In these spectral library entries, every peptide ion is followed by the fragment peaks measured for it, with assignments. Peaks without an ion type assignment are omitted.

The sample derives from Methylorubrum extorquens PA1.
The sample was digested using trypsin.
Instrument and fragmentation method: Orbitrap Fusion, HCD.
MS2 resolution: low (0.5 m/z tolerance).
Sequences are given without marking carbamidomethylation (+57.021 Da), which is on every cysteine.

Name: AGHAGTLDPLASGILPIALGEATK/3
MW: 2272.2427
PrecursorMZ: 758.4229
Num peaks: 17
337.18 7 b4
450.22 33 y9²⁺
467.30 12 b10²⁺ or a6
566.03 34 b13-H2O²⁺
574.92 30 b13²⁺
608.49 11 b7
631.42 13 b14²⁺
689.47 18 y7
695.40 7 a8
705.36 8 b8-H2O
723.42 29 b8
820.44 12 b9
882.64 6 y9-NH3
899.57 100 y9
900.55 14 y9 isotope
933.50 19 b10
1148.63 18 b13
Conf.: 0.99